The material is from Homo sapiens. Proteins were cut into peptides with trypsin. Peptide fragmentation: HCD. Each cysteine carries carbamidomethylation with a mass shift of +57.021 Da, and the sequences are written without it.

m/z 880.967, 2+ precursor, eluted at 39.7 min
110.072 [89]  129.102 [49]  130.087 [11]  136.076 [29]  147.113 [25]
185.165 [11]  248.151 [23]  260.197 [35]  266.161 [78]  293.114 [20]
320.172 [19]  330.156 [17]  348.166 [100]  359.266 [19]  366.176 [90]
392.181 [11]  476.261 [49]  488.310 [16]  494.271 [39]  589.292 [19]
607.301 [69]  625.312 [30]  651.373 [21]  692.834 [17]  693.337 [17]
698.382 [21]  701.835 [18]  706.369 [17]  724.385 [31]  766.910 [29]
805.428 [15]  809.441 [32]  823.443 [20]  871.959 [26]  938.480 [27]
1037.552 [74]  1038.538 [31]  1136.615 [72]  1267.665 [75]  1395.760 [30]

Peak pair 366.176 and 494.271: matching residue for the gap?
A gap of 128.095 fits lysine (K), residue mass 128.095.

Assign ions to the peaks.
imm. H = 110.072, y1-H2O = 129.102, y1-NH3 = 130.087, imm. Y = 136.076, y1 = 147.113, y2 = 260.197, int(HK) = 266.161, int(YE) = 293.114, b3-H2O = 348.166, y3 = 359.266, b3 = 366.176, int(YEV) = 392.181, b4-H2O = 476.261, y4 = 488.310, b4 = 494.271, b5-H2O = 607.301, b5 = 625.312, y5 = 651.373, b12-H2O²⁺ = 692.834, b12-H2O²⁺ 13C = 693.337, y12²⁺ = 698.382, b12²⁺ = 701.835, b6-H2O = 706.369, b6 = 724.385, y13²⁺ = 766.910, b7-H2O = 805.428, y7 = 809.441, b7 = 823.443, prec-H2O²⁺ = 871.959, y8 = 938.480, y9 = 1037.552, y10 = 1136.615, y11 = 1267.665, y12 = 1395.760

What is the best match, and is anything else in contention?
{"EVHKMVVESAYEVIK": "very strong, 99%"}

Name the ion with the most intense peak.
The m/z 348.166 peak is b3-H2O, meaning the first 3 residues (EVH), charge 1+ after loss of water.

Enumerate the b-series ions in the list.
b3, b4, b5, b6, b7 and b12.